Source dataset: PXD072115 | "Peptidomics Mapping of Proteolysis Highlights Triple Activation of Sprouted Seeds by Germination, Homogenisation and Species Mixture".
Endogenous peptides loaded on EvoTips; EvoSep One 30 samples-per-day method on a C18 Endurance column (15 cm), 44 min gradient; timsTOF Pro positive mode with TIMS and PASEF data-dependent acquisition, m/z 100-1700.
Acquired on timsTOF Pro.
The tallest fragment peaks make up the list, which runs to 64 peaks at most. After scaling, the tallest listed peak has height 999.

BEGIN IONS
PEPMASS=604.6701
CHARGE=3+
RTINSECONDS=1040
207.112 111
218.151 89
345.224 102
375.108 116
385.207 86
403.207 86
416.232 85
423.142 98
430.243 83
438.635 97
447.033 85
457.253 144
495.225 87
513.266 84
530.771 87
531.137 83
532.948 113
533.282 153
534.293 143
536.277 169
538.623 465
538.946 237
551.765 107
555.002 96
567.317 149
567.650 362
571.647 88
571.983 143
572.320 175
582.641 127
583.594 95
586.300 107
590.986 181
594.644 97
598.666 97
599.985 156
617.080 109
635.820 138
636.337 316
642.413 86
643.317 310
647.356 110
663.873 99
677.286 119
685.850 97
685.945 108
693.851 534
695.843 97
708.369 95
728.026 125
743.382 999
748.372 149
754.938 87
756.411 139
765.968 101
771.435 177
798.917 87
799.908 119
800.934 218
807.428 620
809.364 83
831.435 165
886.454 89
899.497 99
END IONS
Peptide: VVKVDESRPGVVSDGLR
Confidence: 90%
PTMs: none
Elemental formula: C77H134N24O26
Calculated monoisotopic mass: 1810.9901 Da
Precursor error: -0.9 ppm
Intensity explained: 39%
Cleavages seen: 8 of 16
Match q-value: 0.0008
Termini: one end was not made by the enzyme
Fragment matches: 743.382 y_14++ | 807.428 y_15++ | 693.851 y_13++ | 538.623 y_15+++ | 636.337 y_12++ | 572.320 y_16+++ 13C2 | 457.253 b_8++ | 571.983 y_16+++ 13C | 534.293 b_10++ | 345.224 y_3+ | 899.497 y_9+ | 598.666 prec-H2O+++ | 571.647 y_16+++ | 798.917 y_15-NH3++